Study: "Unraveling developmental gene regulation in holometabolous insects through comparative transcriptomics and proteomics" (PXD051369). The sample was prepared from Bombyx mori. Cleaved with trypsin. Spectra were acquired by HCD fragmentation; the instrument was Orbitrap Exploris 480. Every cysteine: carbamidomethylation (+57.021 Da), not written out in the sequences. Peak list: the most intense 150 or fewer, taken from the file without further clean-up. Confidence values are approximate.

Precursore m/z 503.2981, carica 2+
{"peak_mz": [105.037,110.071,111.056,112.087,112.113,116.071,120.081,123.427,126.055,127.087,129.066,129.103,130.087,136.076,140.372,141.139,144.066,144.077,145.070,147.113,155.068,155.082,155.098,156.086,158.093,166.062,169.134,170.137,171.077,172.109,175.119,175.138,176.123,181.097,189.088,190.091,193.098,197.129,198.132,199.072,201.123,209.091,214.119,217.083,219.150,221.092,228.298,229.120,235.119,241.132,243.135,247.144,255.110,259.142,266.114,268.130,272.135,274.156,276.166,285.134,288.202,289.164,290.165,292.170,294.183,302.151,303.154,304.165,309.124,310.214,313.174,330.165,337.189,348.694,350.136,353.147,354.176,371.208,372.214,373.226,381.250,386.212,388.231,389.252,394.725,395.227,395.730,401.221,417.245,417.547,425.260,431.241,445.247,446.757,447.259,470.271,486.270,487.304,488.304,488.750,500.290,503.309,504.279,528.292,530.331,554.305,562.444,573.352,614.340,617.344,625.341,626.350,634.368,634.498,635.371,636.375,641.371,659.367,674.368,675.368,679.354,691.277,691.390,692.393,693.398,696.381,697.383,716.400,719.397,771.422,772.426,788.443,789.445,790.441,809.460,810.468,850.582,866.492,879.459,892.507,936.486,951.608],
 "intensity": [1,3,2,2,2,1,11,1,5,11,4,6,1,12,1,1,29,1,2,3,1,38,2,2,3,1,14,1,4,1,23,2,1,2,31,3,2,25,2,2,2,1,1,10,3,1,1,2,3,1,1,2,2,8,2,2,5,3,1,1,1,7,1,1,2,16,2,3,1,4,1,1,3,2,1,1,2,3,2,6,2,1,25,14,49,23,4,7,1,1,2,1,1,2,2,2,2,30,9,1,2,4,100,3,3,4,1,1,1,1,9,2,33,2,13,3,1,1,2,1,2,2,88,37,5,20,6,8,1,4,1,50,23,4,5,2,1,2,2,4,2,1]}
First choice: (+26.02)-IGIAAEHIR 30%; else something unlisted 70%
Precursor neutral mass: 1004.582 Da
What each peak is: 110.071 = Imm-H, 112.087 = Imm-R-NH3, 112.113 = a1, 158.093 = y1-NH3, 169.134 = a2, 170.137 = a2 M+1, 175.119 = y1, 176.123 = y1 M+1, 197.129 = b2, 198.132 = b2 M+1, 288.202 = y2, 304.165 = y5-H2O²⁺, 310.214 = b3, 313.174 = y5²⁺, 348.694 = y6²⁺, 381.250 = b4, 425.260 = y3, 554.305 = y4, 625.341 = y5, 679.354 = y6-NH3, 696.381 = y6, 697.383 = y6 M+1, 809.460 = y7, 810.468 = y7 M+1, 866.492 = y8